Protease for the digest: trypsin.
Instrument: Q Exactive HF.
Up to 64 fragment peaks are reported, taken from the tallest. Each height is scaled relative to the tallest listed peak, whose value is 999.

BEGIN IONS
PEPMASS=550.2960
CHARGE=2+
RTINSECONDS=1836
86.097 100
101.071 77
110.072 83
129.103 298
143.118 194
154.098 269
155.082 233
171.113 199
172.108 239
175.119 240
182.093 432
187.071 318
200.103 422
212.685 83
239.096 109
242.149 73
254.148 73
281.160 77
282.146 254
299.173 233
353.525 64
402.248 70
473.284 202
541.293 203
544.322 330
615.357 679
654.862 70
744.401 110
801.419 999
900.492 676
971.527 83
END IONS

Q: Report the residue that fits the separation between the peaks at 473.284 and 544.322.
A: The interval measures 71.038 and matches alanine (A), residue mass 71.037.

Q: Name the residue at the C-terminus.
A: Arginine (R).

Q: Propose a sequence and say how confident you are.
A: {"QAVGEAAANIR": 0.99}

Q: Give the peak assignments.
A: y1 175.119; y3 402.248; y4 473.284; y5 544.322; y6 615.357; y7 744.401; y8 801.419; y9 900.492; y10 971.527; b2 200.103; b3 299.173; b2-H2O 182.093; b3-H2O 281.160; b3-NH3 282.146; a1 101.071; a2 172.108; p-H2O^2+ 541.293; internal AV-CO 143.118; internal AV 171.113; internal GE 187.071; immonium L/I 86.097

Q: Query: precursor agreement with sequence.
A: Taking 550.2964 as the calculated m/z, the error equals -0.7 ppm.